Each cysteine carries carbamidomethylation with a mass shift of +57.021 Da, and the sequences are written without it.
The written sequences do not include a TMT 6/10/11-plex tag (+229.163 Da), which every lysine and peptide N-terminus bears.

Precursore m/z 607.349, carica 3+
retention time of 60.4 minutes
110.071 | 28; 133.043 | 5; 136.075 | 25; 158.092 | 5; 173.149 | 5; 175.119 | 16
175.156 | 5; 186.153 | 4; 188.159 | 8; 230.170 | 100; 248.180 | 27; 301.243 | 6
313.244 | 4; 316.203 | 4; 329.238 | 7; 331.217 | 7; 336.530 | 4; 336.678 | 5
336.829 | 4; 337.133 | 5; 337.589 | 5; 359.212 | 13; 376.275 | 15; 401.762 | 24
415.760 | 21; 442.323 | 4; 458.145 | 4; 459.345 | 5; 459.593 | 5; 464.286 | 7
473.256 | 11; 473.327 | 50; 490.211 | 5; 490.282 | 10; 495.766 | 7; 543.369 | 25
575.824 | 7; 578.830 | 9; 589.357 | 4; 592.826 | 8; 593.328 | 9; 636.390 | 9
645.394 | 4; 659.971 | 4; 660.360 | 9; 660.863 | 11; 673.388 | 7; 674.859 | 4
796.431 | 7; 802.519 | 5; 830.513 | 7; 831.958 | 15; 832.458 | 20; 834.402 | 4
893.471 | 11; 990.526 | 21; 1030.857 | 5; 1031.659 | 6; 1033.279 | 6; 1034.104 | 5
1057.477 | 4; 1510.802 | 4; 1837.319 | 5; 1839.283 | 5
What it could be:
- ENKPPCYPK, secure
Formula: C74[13C]12H137N16[15N]3O21S | Explained intensity: 47% | Cleavages seen: 7 of 8 | Protein match: Ubiquitin carboxyl-terminal hydrolase 8 (Usp8, Q80U87) | Protein's organism: Mus musculus | Stretches of unproven order: P5-C6
Fragment matches: 133.043 = imm. C(cam); 136.075 = imm. Y; 230.170 = cleaved tag; 331.217 = a1; 359.212 = b1; 376.275 = y1; 415.760 = b3^2; 464.286 = b4^2; 473.256 = b2; 473.327 = y2; 495.766 = y6^2; 592.826 = b6^2; 593.328 = b6^2 iso1; 636.390 = y3; 802.519 = a3; 830.513 = b3; 893.471 = y5; 990.526 = y6

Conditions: Sample source (organism): Mus musculus. Lysis in urea, Lys-C/trypsin digestion, TMT10plex labelling, pooled, basic pH reverse-phase fractionation into 18 fractions, nanoLC-MS/MS on Q Exactive Plus, data-dependent acquisition. Protease used: trypsin. Fragmentation method: HCD.